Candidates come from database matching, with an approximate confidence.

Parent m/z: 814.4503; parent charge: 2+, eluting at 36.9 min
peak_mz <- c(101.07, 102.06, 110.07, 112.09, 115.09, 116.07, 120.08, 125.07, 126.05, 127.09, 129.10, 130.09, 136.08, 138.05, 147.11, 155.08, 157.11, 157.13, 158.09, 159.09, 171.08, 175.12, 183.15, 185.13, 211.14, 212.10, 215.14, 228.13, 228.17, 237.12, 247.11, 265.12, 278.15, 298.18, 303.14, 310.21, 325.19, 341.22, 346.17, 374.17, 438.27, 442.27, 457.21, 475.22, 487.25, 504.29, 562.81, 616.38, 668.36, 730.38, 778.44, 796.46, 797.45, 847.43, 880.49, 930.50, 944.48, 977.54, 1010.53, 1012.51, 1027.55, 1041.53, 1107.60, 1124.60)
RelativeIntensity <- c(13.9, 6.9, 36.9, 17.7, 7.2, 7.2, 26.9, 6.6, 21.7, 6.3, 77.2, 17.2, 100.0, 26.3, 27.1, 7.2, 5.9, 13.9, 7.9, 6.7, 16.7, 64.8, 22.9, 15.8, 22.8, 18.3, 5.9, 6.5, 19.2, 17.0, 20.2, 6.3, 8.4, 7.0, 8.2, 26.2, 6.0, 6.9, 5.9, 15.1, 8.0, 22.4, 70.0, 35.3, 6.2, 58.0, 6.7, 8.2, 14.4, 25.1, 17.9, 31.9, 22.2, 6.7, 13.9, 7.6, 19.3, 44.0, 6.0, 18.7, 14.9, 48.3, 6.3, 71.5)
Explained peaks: y1 +R 175.12; y6 616.38; y9 +GQE 930.50; y10 +P 1027.55; y11 +P 1124.60; y11++ 562.81; b2 +IA 185.13; b4 +YR 504.29; b9 1012.51; y1-H2O 157.11; y1-NH3 158.09; y10-NH3 1010.53; b10-H2O 1107.60; b13-NH3++ 668.36; a2 157.13; int(GVA) 228.13; int(LGVA) 341.22; Q immonium 101.07; E immonium 102.06; R-NH3 immonium 112.09; Y immonium 136.08
Top candidate: IAYRPPGQELGVATR
Chance of being right: 90%
Bonds covered: 6 of 14; From protein: FRAS1-related extracellular matrix protein 2 (FREM2, Q5SZK8); Residues: 784-798; Species: Homo sapiens

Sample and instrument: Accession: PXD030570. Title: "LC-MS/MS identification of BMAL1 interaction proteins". Sample from Homo sapiens. The enzyme used for digestion was trypsin. MS instrument: Q Exactive | fragmentation: HCD.